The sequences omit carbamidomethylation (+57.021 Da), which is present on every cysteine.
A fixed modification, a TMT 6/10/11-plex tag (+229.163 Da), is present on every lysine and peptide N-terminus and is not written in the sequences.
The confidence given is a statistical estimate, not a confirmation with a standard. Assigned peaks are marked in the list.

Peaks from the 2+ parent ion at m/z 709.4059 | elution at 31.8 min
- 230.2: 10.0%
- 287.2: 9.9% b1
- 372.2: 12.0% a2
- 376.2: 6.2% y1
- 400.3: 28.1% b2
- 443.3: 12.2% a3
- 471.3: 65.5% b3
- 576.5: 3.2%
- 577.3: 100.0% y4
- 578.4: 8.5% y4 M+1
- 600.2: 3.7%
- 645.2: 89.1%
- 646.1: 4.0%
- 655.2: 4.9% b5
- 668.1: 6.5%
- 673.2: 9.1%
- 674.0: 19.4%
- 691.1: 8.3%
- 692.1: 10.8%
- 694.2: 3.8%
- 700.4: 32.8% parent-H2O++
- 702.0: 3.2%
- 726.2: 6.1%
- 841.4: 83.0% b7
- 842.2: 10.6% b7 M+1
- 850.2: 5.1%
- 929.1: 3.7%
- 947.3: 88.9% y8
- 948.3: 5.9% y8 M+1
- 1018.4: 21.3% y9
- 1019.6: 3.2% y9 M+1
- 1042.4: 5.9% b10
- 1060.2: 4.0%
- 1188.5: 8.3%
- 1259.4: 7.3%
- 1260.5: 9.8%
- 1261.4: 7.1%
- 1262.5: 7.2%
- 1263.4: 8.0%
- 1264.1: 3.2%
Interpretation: GLAPSADGGSK - near certain
PTMs: only the fixed ones | Chemical formula: C55[13C]8H106N14[15N]2O20 | Calculated monoisotopic mass: 1416.7978 Da | Precursor mass error: -0.4 ppm | Share of listed intensity explained: 67% | Neutral mass: 1416.797 Da

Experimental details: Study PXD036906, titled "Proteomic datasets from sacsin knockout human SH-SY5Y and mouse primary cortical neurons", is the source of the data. The sample was obtained from Mus musculus. Cleavage enzyme: trypsin. Ions fragmented via CID. Fragment masses are of low resolution, good to about 0.5 m/z.